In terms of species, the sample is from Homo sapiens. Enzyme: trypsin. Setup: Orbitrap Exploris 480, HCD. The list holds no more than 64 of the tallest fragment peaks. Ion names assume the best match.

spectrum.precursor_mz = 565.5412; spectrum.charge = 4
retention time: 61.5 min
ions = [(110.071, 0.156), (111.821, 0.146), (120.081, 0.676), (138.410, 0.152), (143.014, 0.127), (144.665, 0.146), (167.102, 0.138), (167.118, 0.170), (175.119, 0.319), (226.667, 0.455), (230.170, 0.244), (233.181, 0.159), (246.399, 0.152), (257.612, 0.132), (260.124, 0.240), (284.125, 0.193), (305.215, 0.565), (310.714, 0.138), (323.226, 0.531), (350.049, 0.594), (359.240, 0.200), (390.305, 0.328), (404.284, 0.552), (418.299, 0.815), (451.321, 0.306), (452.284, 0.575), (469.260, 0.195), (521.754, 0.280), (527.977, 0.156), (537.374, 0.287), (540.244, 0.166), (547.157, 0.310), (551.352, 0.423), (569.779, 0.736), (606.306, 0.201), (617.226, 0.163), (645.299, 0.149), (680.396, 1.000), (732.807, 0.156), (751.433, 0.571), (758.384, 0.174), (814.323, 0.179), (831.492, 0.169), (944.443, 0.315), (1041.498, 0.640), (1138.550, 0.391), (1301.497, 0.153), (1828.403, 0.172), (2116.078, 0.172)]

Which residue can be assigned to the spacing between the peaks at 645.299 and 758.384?
Delta = 113.085; match: leucine or isoleucine (L/I) (residue mass 113.084).

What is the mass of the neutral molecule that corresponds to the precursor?
Take the m/z, subtract 1.00728, multiply what remains by 4, and you get 2258.136 Da.

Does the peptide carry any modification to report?
Yes. To report: a TMTpro tag on the N-terminus and methylthio (MMTS) blocking on C14.

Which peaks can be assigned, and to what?
ion	m/z
y1	175.119
y3	359.240
y5	645.299
y6	758.384
y8	944.443
y9	1041.498
y10	1138.550
y10^2	569.779
b1	404.284
b2	551.352
b3	680.396
b4	751.433
int PAD	284.125
immonium H	110.071
immonium F	120.081
cleaved tag	305.215

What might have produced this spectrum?
1. [TMTpro]-VFEAVSSPPPADLC[Methylthio]HALR (99%)

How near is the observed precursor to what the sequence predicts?
From the calculated m/z, 565.5451, an error of -6.9 ppm follows.